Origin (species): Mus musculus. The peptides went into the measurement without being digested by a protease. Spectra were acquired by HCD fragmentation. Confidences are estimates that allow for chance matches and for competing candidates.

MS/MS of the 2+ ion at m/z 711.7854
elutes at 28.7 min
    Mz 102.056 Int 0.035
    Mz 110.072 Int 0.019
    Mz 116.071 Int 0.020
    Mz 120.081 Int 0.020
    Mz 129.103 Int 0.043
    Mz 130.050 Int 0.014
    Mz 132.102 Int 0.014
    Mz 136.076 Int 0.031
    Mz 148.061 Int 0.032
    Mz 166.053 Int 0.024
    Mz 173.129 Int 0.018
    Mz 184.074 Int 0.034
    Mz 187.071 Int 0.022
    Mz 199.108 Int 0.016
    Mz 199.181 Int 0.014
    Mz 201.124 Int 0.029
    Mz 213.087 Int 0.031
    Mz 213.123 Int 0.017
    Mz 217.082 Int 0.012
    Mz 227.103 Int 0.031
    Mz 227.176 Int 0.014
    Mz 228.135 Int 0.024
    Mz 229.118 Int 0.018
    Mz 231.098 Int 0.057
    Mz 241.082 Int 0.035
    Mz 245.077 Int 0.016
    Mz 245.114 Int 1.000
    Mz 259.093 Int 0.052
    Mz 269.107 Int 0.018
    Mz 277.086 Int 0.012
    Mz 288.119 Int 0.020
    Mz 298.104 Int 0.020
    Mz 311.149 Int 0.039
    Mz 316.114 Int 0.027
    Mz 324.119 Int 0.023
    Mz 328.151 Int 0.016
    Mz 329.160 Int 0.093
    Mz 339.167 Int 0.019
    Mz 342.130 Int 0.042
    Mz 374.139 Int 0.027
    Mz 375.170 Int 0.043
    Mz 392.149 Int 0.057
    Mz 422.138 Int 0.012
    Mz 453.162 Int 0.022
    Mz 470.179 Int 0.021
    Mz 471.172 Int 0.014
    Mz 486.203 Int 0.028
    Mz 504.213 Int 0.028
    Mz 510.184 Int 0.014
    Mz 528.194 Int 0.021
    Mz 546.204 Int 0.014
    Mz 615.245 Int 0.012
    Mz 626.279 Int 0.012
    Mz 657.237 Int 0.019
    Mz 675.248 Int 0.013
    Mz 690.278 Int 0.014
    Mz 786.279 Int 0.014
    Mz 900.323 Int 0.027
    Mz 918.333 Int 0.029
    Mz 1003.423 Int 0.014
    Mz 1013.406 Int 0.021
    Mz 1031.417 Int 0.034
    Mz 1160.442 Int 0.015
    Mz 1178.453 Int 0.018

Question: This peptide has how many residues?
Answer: The peptide is 13 residues long.

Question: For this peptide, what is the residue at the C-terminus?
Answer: Glutamate, written E.

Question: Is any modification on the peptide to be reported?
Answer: Yes. On the peptide: oxidation on M11.

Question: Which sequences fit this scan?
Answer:
1. EETEGEEGGLM(ox)PE (confidence 0.99)

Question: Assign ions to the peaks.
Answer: 245.114 [y2], 392.149 [y3], 231.098 [a2], 259.093 [b2], 375.170 [internal-GGLM(ox)], 342.130 [b3-H2O], 241.082 [b2-H2O], 102.056 [a1], 1031.417 [b10], 148.061 [y1], 227.103 [y2-H2O], 918.333 [b9], 316.114 [internal-EGE], 900.323 [b9-H2O], 374.139 [y3-H2O], 228.135 [internal-GGL], 187.071 [internal-EG], 1013.406 [b10-H2O], 528.194 [b5-H2O], 288.119 [internal-TEG], 298.104 [internal-EGE-H2O], 657.237 [b6-H2O], 1178.453 [b11], 328.151 [y3-CH4SO], 1160.442 [b11-H2O], 471.172 [b4-H2O], 130.050 [y1-H2O], 546.204 [b5], 786.279 [b7-H2O], 1003.423 [a10], 675.248 [b6]

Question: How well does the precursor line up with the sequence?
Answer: Calc. m/z 711.7825, error +4.1 ppm.

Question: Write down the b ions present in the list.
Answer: b2, b5, b6, b9, b10 and b11.